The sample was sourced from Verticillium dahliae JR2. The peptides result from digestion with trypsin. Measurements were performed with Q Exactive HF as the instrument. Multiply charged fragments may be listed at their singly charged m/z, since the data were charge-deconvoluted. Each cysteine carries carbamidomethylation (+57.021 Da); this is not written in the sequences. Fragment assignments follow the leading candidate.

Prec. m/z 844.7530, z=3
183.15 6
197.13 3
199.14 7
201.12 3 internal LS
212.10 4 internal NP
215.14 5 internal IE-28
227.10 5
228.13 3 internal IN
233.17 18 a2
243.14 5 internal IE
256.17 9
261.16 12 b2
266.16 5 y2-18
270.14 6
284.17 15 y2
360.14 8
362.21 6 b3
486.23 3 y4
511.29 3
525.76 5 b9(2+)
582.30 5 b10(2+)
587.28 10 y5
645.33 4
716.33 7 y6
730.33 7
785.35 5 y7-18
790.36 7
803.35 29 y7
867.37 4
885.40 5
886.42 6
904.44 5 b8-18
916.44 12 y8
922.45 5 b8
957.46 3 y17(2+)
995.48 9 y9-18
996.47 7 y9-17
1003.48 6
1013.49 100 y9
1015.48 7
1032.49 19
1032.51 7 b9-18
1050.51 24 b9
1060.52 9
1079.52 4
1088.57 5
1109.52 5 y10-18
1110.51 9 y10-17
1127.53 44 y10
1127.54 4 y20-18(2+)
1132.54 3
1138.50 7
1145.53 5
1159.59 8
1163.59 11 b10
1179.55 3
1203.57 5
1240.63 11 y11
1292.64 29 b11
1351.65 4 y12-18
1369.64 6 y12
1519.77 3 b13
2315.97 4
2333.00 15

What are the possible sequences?
- IFTEKDSTQIEINPLSETSDHK - 0.99

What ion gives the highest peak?
m/z: 1013.49 | Ion: y9 | Description: the last 9 residues (PLSETSDHK), charge 1+

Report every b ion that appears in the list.
b2, b3, b8, b9, b10, b11 and b13.

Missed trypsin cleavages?
1, after K5.